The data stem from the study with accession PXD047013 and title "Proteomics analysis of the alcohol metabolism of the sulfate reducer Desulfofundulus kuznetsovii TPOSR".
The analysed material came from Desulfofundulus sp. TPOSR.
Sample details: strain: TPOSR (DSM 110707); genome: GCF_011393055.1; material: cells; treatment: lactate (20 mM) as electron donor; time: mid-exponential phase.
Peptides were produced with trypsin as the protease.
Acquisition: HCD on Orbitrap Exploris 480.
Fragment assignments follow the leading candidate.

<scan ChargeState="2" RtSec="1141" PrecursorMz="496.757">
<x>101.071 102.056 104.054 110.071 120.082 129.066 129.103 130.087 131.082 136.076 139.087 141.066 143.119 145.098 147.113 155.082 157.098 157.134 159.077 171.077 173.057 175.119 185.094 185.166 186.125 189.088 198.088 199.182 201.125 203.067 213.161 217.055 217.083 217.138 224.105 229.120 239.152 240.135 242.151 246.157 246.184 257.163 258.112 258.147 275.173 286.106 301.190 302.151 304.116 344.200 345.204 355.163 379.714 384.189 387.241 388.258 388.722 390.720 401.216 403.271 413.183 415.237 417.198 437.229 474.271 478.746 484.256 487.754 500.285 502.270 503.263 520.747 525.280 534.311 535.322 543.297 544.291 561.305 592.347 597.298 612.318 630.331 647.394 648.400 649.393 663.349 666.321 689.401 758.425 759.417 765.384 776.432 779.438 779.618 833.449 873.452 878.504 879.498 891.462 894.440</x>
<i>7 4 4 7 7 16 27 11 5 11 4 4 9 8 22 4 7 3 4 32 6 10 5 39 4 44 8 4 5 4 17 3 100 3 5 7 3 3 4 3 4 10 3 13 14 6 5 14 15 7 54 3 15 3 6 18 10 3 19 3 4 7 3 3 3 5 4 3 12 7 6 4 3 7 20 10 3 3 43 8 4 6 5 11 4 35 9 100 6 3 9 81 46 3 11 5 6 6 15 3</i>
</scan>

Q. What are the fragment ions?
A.
147.11  y1
275.17  y2
388.26  y3
535.32  y4
592.35  y5
689.40  y6
345.20  y6^2
776.43  y7
388.72  y7^2
891.46  y8
217.08  b2
304.12  b3
129.10  y1-H2O
130.09  y1-NH3
257.16  y2-H2O
258.15  y2-NH3
758.43  y7-H2O
379.71  y7-H2O^2
873.45  y8-H2O
437.23  y8-H2O^2
286.11  b3-H2O
189.09  a2
487.75  precursor-H2O^2
155.08  int PG
157.10  int SP-CO
185.09  int SP
203.07  int DS
242.15  int LQ
302.15  int PGF
415.24  int PGFL
543.30  int PGFLQ
101.07  immonium Q
120.08  immonium F

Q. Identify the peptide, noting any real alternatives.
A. TDSPGFLQK, 0.99
Probable co-eluting peptide: LVMLMAGKK/2 at m/z 495.80, with b2 213.16, b3 344.20, y4 403.27, y5 534.31, y6 647.39